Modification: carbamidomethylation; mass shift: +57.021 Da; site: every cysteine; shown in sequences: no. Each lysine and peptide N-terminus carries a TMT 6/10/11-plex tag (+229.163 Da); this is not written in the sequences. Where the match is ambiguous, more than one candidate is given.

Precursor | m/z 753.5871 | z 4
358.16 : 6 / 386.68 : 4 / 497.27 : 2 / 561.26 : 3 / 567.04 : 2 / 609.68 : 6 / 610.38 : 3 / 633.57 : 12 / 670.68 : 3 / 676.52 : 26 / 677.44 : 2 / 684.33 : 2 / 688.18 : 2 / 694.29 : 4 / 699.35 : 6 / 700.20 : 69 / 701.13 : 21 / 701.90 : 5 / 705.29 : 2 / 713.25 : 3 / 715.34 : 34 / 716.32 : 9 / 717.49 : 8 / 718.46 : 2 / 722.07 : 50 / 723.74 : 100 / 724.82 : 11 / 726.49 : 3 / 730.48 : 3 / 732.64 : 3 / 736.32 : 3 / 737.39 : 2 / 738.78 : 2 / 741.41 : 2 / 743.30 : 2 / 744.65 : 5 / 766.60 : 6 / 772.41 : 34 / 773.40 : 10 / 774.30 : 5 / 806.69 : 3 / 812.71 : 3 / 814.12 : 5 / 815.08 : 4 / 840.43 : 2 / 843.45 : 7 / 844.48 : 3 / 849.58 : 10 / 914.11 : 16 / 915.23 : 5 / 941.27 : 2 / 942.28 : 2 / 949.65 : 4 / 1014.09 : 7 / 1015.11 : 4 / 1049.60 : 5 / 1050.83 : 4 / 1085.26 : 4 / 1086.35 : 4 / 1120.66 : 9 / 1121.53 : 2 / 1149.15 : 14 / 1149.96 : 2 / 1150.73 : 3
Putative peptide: RFSFCCSPEPEAEAEAAAGPGPCER (probable, 90%)
Theoretical neutral mass: 3010.3211 Da
Share of listed intensity explained: 27%
Bonds covered: 9 of 24
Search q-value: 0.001
Protein: Sequestosome-1 (SQSTM1, Q13501)
Location: 22-46
Species: Homo sapiens
Order not fixed by the main ion series: R1-A12, P20-G21, P22-R25
Matched peaks:
358.16 : 6 = ? / 386.68 : 4 = ? / 497.27 : 2 = ? / 561.26 : 3 = y(4) / 567.04 : 2 = ? / 609.68 : 6 = ? / 610.38 : 3 = ? / 633.57 : 12 = ? / 670.68 : 3 = ? / 676.52 : 26 = ? / 677.44 : 2 = ? / 684.33 : 2 = ? / 688.18 : 2 = ? / 694.29 : 4 = ? / 699.35 : 6 = ? / 700.20 : 69 = ? / 701.13 : 21 = ? / 701.90 : 5 = ? / 705.29 : 2 = ? / 713.25 : 3 = ? / 715.34 : 34 = y(6) / 716.32 : 9 = y(6) 13C / 717.49 : 8 = ? / 718.46 : 2 = ? / 722.07 : 50 = ? / 723.74 : 100 = ? / 724.82 : 11 = ? / 726.49 : 3 = ? / 730.48 : 3 = ? / 732.64 : 3 = ? / 736.32 : 3 = ? / 737.39 : 2 = ? / 738.78 : 2 = ? / 741.41 : 2 = ? / 743.30 : 2 = ? / 744.65 : 5 = ? / 766.60 : 6 = ? / 772.41 : 34 = y(7) / 773.40 : 10 = y(7) 13C / 774.30 : 5 = ? / 806.69 : 3 = ? / 812.71 : 3 = ? / 814.12 : 5 = ? / 815.08 : 4 = ? / 840.43 : 2 = ? / 843.45 : 7 = y(8) / 844.48 : 3 = y(8) 13C / 849.58 : 10 = b(12)(2+) / 914.11 : 16 = b(13)(2+) / 915.23 : 5 = ? / 941.27 : 2 = ? / 942.28 : 2 = ? / 949.65 : 4 = b(14)(2+) / 1014.09 : 7 = b(15)(2+) / 1015.11 : 4 = ? / 1049.60 : 5 = b(16)(2+) / 1050.83 : 4 = ? / 1085.26 : 4 = ? / 1086.35 : 4 = ? / 1120.66 : 9 = b(18)(2+) / 1121.53 : 2 = ? / 1149.15 : 14 = b(19)(2+) / 1149.96 : 2 = ? / 1150.73 : 3 = ?

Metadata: Sample: Homo sapiens. Digestion protease: trypsin. For these measurements the instrument was Orbitrap Fusion and fragmentation was done by CID. Fragment m/z values are accurate only to about 0.5.